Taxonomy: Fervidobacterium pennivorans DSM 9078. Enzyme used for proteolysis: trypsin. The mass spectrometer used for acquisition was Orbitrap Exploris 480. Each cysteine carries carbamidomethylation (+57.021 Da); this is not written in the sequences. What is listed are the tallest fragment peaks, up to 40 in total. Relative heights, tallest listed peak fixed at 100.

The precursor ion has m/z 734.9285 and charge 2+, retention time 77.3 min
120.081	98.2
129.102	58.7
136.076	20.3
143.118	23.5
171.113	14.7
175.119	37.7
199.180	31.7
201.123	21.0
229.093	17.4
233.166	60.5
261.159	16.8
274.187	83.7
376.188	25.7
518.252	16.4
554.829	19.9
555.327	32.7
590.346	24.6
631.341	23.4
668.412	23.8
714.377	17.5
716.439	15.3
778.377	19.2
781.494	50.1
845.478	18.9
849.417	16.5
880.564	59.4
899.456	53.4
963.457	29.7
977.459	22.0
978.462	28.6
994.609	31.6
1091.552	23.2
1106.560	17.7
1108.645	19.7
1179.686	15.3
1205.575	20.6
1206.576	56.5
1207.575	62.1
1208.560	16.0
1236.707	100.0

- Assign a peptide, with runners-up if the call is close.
  LGRIDILVNNAGIT
ID confidence: firm, 99%

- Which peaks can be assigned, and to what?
  1236.707 [b(12)]; 880.564 [b(8)]; 781.494 [b(7)]; 555.327 [b(5)]; 994.609 [b(9)]; 590.346 [b(11)++]; 668.412 [b(6)]; 143.118 [a(2)]; 554.829 [b(10)++]; 1108.645 [b(10)]; 1179.686 [b(11)]; 171.113 [b(2)]

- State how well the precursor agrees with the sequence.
  A theoretical m/z of 734.9277 puts the error at +1.0 ppm.

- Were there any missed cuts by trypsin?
  Cleavage was missed after R3, for a total of 1.

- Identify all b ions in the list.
  b2, b5, b6, b7, b8, b9, b10, b11 and b12.